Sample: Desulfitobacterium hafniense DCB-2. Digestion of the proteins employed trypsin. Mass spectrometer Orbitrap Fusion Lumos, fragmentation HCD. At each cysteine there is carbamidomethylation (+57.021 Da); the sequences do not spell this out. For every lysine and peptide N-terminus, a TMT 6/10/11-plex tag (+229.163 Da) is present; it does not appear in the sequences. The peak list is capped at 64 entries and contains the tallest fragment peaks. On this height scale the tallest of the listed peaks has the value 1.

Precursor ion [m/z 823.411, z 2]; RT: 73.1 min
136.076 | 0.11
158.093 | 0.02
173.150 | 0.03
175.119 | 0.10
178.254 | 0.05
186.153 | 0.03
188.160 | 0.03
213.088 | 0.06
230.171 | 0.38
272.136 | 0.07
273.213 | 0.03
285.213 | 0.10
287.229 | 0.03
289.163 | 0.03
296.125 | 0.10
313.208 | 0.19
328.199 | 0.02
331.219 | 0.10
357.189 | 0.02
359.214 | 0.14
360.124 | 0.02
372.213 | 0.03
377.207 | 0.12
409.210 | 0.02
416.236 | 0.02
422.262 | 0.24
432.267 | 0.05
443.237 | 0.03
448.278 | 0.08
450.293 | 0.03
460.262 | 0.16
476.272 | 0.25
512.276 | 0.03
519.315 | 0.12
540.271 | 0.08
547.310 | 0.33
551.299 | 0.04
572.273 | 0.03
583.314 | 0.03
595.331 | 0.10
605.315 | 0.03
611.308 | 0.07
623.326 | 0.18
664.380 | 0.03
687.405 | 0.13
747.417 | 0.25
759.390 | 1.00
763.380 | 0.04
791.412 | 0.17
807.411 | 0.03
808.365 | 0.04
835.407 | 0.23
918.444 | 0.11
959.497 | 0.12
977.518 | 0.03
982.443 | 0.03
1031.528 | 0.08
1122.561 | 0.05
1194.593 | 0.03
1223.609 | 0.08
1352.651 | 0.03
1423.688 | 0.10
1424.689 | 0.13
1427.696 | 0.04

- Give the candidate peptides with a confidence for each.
  ETYPDM(ox)IYVNR, firm, 99%

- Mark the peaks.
  imm Y = 136.076; y1-NH3 = 158.093; y1 = 175.119; tag ion = 230.171; y2-NH3 = 272.136; y2 = 289.163; a1 = 331.219; b1 = 359.214; PDM(ox) internal = 360.124; a2 = 432.267; b2 = 460.262; y4 = 551.299; a3 = 595.331; b3-H2O = 605.315; b3 = 623.326; y5 = 664.380; y6-CH4SO = 747.417; parent-CH4SO++ = 791.412; a5 = 807.411; b5 = 835.407; b6-CH4SO = 918.444; y8-CH4SO = 959.497; b6 = 982.443; b7-CH4SO = 1031.528; y9-CH4SO = 1122.561; b8-CH4SO = 1194.593; y10-CH4SO = 1223.609

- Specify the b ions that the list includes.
  b1, b2, b3, b5 and b6.

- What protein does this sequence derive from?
  Phosphatidylglycerol lysyltransferase C-terminal domain-containing protein (Dhaf_2382, B8FTH7), residues 258 to 268.

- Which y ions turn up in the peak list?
  y1, y2, y4 and y5.